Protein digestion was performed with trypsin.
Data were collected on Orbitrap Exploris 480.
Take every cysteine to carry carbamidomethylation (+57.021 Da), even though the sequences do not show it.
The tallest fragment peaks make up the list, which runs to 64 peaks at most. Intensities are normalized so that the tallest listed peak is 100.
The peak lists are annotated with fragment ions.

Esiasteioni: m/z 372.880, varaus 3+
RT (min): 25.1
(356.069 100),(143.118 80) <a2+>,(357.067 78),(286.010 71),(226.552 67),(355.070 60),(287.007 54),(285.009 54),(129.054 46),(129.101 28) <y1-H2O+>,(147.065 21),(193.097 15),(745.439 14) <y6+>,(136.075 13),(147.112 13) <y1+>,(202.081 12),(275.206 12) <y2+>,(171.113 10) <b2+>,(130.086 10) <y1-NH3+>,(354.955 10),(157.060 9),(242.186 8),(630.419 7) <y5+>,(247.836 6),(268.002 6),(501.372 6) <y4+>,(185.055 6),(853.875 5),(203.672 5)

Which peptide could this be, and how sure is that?
GLSNDEILKK
Conf.: 99%

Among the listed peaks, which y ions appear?
y1, y2, y4, y5 and y6.

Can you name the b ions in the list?
b2.

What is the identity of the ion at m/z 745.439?
The peak at m/z 745.439 comes from y6+, that is, the last 6 residues (DEILKK), charge 1+.